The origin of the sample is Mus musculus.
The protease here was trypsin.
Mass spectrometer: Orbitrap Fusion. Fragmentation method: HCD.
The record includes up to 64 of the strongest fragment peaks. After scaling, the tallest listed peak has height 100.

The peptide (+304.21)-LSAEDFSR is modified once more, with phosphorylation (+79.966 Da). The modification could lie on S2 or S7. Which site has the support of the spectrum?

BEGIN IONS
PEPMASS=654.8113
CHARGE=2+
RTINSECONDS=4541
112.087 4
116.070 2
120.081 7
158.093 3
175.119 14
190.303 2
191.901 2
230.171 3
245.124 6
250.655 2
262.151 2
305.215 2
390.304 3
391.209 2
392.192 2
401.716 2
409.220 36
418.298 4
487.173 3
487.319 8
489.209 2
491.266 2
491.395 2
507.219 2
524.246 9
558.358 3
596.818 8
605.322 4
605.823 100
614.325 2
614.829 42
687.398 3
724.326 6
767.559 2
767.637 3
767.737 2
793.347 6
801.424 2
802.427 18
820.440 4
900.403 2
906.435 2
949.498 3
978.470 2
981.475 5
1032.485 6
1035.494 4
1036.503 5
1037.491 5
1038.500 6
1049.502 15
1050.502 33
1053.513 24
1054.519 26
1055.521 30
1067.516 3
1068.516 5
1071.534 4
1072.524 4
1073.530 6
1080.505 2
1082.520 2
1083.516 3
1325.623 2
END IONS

y3 at 409.220, y4 at 524.246 and y6 at 724.326: consistent with S2, not with S7. S2 is the modified position, so the peptide reads (+304.21)-LS(+79.97)AEDFSR.

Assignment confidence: 0.99
Peak identities:
imm R-NH3	112.087
imm F	120.081
y1-NH3	158.093
y1	175.119
y2-NH3	245.124
y2	262.151
whole tag	305.215
a1	390.304
y3-H2O	391.209
y3-NH3	392.192
y3	409.220
b1	418.298
b2-H3PO4	487.319
y4-NH3	507.219
y4	524.246
b3-H3PO4	558.358
p-H3PO4++	605.823
b4-H3PO4	687.398
y6	724.326
y7-H3PO4	793.347
b5-H3PO4	802.427
b5	900.403
b6-H3PO4	949.498